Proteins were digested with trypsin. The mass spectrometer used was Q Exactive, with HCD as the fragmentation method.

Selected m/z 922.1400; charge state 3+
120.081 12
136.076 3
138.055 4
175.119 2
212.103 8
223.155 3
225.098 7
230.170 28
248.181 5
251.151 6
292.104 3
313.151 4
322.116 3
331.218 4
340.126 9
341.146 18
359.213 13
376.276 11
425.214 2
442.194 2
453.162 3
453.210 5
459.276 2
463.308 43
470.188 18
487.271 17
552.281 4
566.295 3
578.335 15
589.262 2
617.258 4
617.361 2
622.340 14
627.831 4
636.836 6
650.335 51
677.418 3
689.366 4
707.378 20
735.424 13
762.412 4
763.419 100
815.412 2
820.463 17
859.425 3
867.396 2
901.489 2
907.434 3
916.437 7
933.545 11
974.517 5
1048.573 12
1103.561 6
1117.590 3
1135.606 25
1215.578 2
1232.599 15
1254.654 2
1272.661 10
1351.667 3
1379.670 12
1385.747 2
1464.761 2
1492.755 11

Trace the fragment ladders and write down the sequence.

The neutral mass calculated from the precursor m/z 922.1400 and charge 3+ is 2763.398 Da.

Reading from the C-terminal end, the y series starts at water plus a proton (19.018):
y1 376.276: +357.258 = K(+229.16)
y2 463.308: +87.032 = S
y3 578.335: +115.027 = D
y4 707.378: +129.043 = E
y5 820.463: +113.085 = L/I
y6 933.545: +113.082 = L/I
y7 1048.573: +115.028 = D
y8 1135.606: +87.033 = S
y9 1272.661: +137.055 = H
y10 1385.747: +113.086 = L/I
From the final y ion to the whole peptide (MH+): 1378.66 = unidentified residues

The b series goes from the N-terminus, and its starting value is a proton (1.007):
b1 359.213: +358.206 = E with the terminal +229.16
b2 487.271: +128.058 = Q
b3 650.335: +163.064 = Y
b4 763.419: +113.084 = L/I
b6 974.517: +211.098 = a gap that could be N + P
b7 1103.561: +129.044 = E
b8 1232.599: +129.038 = E
b9 1379.670: +147.071 = F
b10 1492.755: +113.085 = L/I

What the steps support is (tmt)-EQYL[211.098 Da]EEFLHSDLLEDSK(tmt); they leave the rest open. L = Leu or Ile.

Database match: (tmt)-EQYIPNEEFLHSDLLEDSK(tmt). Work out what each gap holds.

- PN: calculated 211.096, observed 211.098
Calculated mass 2763.401 Da; observed 2763.398 Da.

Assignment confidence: 99%
Fragment assignments: 120.081 (imm F) | 136.076 (imm Y) | 212.103 (int PN) | 223.155 (y2-H2O++) | 225.098 (int HS) | 230.170 (cleaved tag) | 251.151 (int LH) | 322.116 (int HSD-H2O) | 331.218 (a1+) | 340.126 (int HSD) | 341.146 (int PNE) | 359.213 (b1+) | 376.276 (y1+) | 453.210 (int LHSD) | 459.276 (a2+) | 463.308 (y2+) | 470.188 (int PNEE) | 487.271 (b2+) | 578.335 (y3+) | 617.258 (int PNEEF) | 622.340 (a3+) | 627.831 (y9-H2O++) | 636.836 (y9++) | 650.335 (b3+) | 689.366 (y4-H2O+) | 707.378 (y4+) | 735.424 (a4+) | 763.419 (b4+) | 815.412 (b11++) | 820.463 (y5+) | 907.434 (b13-H2O++) | 916.437 (b13++) | 933.545 (y6+) | 974.517 (b6+) | 1048.573 (y7+) | 1103.561 (b7+) | 1117.590 (y8-H2O+) | 1135.606 (y8+) | 1215.578 (b8-NH3+) | 1232.599 (b8+) | 1254.654 (y9-H2O+) | 1272.661 (y9+) | 1351.667 (a9+) | 1379.670 (b9+) | 1385.747 (y10+) | 1464.761 (a10+) | 1492.755 (b10+)